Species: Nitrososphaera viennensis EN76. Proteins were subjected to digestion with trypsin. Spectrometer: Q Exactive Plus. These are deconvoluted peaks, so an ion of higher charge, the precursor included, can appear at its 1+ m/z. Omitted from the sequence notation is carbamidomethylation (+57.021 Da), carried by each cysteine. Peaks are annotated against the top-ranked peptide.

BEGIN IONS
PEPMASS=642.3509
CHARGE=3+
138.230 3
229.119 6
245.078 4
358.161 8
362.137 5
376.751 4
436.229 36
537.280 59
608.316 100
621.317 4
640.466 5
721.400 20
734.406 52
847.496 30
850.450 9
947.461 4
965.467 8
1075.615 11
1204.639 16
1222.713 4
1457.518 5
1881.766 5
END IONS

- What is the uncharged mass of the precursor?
  That works out to 1924.031 Da: (m/z − 1.00728) × 3.

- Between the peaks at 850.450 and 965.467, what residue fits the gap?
  The residue mass of aspartate (D) is 115.027, which matches the gap of 115.017.

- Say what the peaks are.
  436.229 y4+, 537.280 y5+, 608.316 y6+, 721.400 y7+, 850.450 y8+, 965.467 y9+, 621.317 b5+, 734.406 b6+, 847.496 b7+, 1075.615 b9+, 1204.639 b10+, 947.461 y9-H2O+, 229.119 internal-LD, 245.078 internal-DE, 358.161 internal-LDE

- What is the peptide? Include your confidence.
  #1 KYDTLLILDEIATGFGR (confidence 99%)

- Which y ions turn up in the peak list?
  y4, y5, y6, y7, y8 and y9.

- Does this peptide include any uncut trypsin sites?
  The chain stayed uncut after K1, which makes 1.